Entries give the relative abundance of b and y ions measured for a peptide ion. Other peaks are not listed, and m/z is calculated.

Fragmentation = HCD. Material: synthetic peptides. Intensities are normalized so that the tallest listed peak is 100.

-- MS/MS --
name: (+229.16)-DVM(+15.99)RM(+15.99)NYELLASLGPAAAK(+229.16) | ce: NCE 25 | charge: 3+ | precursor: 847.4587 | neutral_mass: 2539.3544
M/Z | norm. int. | assignment
343.724 | 33 | y5(2+)
345.197 | 3 | b1
372.234 | 10 | y6(2+)
376.276 | 13 | y1
428.776 | 3 | y7(2+)
447.313 | 21 | y2
472.292 | 3 | y8(2+)
507.811 | 2 | y9(2+)
518.350 | 13 | y3
589.387 | 5 | y4
650.797 | 7 | b8(2+)
686.440 | 85 | y5
707.339 | 8 | b9(2+)
743.461 | 100 | y6
763.881 | 23 | b10(2+)
799.399 | 31 | b11(2+)
842.915 | 39 | b12(2+)
856.545 | 13 | y7
899.457 | 46 | b13(2+)
927.968 | 98 | b14(2+)
943.577 | 20 | y8
1012.013 | 8 | b16(2+)
1014.615 | 11 | y9
1047.532 | 13 | b17(2+)
1049.055 | 2 | y17(2+)
1083.050 | 7 | b18(2+)
1098.590 | 3 | y18(2+)
1127.699 | 3 | y10
1597.792 | 2 | b11
1797.908 | 2 | b13
1854.929 | 3 | b14

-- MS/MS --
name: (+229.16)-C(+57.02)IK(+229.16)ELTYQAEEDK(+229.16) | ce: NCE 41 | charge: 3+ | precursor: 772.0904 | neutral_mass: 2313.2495
M/Z | norm. int. | assignment
376.276 | 100 | y1
390.201 | 51 | b1
430.775 | 16 | b3(2+)
491.303 | 29 | y2
495.296 | 87 | b4(2+)
503.285 | 19 | b2
551.838 | 44 | b5(2+)
602.362 | 52 | b6(2+)
620.345 | 29 | y3
683.894 | 16 | b7(2+)
747.923 | 24 | b8(2+)
749.388 | 27 | y4
783.442 | 8 | b9(2+)
820.425 | 40 | y5
847.963 | 5 | b10(2+)
860.543 | 9 | b3
906.493 | 3 | y11(2+)
948.484 | 13 | y6
969.998 | 3 | b12(2+)
989.585 | 19 | b4
1102.669 | 10 | b5
1111.547 | 12 | y7
1203.717 | 7 | b6
1212.595 | 12 | y8
1325.679 | 3 | y9
1454.721 | 2 | y10

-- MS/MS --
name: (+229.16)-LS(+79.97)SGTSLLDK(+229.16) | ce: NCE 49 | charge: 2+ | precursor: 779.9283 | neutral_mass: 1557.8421
M/Z | norm. int. | assignment
343.254 | 50 | b1
376.276 | 100 | y1
491.303 | 19 | y2
604.387 | 9 | y3
804.503 | 3 | y5
962.572 | 1 | y7

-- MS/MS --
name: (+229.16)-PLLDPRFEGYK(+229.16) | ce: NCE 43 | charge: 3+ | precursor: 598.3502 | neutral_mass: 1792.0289
M/Z | norm. int. | assignment
327.223 | 2 | b1
376.276 | 20 | y1
440.307 | 23 | b2
514.790 | 2 | y6(2+)
539.339 | 4 | y2
553.391 | 13 | b3
563.316 | 100 | y7(2+)
596.361 | 13 | y3
668.418 | 62 | b4
725.403 | 7 | y4
872.472 | 11 | y5

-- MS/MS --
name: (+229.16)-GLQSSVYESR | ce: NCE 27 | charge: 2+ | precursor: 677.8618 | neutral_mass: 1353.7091
M/Z | norm. int. | assignment
175.119 | 27 | y1
262.151 | 100 | y2
287.192 | 6 | b1
400.276 | 13 | b2
528.334 | 8 | b3
554.257 | 4 | y4
615.366 | 6 | b4
702.398 | 10 | b5
740.357 | 4 | y6
801.467 | 19 | b6
827.389 | 8 | y7
964.530 | 11 | b7
1068.532 | 5 | y9
1093.573 | 46 | b8
1180.605 | 6 | b9

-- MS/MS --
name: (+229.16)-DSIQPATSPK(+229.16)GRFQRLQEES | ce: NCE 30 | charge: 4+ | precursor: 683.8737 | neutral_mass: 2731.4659
M/Z | norm. int. | assignment
106.050 | 5 | y1
345.197 | 20 | b1
432.229 | 57 | b2
545.313 | 100 | b3
566.330 | 6 | b12(3+)
568.651 | 6 | y12(3+)
597.662 | 3 | y13(3+)
631.344 | 10 | y14(3+)
673.372 | 88 | b4
687.374 | 53 | y16(3+)
742.430 | 3 | b10(2+)
796.766 | 6 | y19(3+)
841.462 | 5 | b6
852.473 | 15 | y12(2+)
895.989 | 16 | y13(2+)
946.513 | 30 | y14(2+)
982.032 | 10 | y15(2+)
1030.558 | 74 | y16(2+)

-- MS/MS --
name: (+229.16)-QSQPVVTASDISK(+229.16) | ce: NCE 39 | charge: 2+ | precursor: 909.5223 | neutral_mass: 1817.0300
M/Z | norm. int. | assignment
358.229 | 84 | b1
376.276 | 41 | y1
445.261 | 65 | b2
463.308 | 55 | y2
573.319 | 100 | b3
576.392 | 57 | y3
670.372 | 15 | b4
691.419 | 10 | y4
769.441 | 27 | b5
778.451 | 16 | y5
849.488 | 15 | y6
868.509 | 16 | b6
950.536 | 22 | y7
969.557 | 5 | b7
1040.594 | 3 | b8
1049.604 | 12 | y8
1127.626 | 1 | b9
1148.672 | 2 | y9
1242.653 | 7 | b10
1245.725 | 18 | y10
1355.737 | 2 | b11
1460.816 | 3 | y12

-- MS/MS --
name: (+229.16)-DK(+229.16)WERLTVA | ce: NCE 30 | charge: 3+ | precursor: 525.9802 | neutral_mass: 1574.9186
M/Z | norm. int. | assignment
189.123 | 45 | y2
290.171 | 4 | y3
345.197 | 61 | b1
351.731 | 57 | b2(2+)
444.771 | 57 | b3(2+)
509.292 | 100 | b4(2+)
559.356 | 27 | y5
587.343 | 10 | b5(2+)
616.372 | 71 | y8(2+)
688.399 | 6 | y6
694.409 | 12 | b7(2+)
743.943 | 8 | b8(2+)
874.478 | 14 | y7

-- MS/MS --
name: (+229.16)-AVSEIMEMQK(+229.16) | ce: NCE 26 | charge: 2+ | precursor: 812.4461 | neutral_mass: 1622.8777
M/Z | norm. int. | assignment
301.207 | 76 | b1
376.276 | 81 | y1
400.276 | 77 | b2
487.308 | 26 | b3
504.334 | 43 | y2
616.350 | 74 | b4
635.375 | 68 | y3
729.434 | 77 | b5
764.417 | 54 | y4
860.475 | 41 | b6
895.458 | 73 | y5
989.518 | 70 | b7
1008.542 | 52 | y6
1120.558 | 35 | b8
1137.584 | 33 | y7
1224.617 | 100 | y8
1248.617 | 44 | b9
1323.685 | 57 | y9